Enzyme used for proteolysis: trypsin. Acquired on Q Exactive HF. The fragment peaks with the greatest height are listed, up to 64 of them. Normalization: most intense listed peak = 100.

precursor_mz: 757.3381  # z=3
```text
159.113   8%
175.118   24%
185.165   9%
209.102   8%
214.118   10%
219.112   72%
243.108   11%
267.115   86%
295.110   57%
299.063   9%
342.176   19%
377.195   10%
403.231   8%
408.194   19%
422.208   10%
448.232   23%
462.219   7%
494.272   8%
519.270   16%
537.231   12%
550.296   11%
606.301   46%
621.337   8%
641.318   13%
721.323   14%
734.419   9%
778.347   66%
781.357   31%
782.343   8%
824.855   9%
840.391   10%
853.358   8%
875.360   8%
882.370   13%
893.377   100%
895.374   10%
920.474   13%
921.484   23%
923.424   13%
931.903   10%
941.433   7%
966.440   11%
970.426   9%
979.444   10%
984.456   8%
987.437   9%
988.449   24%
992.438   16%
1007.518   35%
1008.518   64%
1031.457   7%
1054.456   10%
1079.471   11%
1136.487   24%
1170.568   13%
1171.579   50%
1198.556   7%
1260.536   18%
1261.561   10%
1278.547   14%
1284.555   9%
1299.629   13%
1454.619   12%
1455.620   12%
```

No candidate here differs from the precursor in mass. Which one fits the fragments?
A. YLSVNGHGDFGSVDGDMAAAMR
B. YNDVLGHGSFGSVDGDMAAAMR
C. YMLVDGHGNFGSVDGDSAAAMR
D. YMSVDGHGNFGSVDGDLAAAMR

C fits best. Per candidate, the matched b and y ions number 4 for A, 4 for B, 20 for C and 6 for D.

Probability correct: 0.99
Fragment ions: 175.118 y1, 377.195 y3, 448.232 y4, 519.270 y5, 606.301 y6, 721.323 y7, 778.347 y8, 893.377 y9, 992.438 y10, 1079.471 y11, 1136.487 y12, 1454.619 y15, 824.855 y17^2, 882.370 y18^2, 931.903 y19^2, 988.449 y20^2, 295.110 b2, 408.194 b3, 987.437 b9, 1278.547 b12, 875.360 y9-18, 979.444 y20-18^2, 1260.536 b12-18, 267.115 a2, 1455.620 y15 isotope
Another precursor seems to contribute: VNQYSGELAFVER (2+), giving 214.118 b2, 342.176 b3, 403.231 y3, 550.296 y4, 621.337 y5, 734.419 y6, 920.474 y8, 1007.518 y9, 1170.568 y10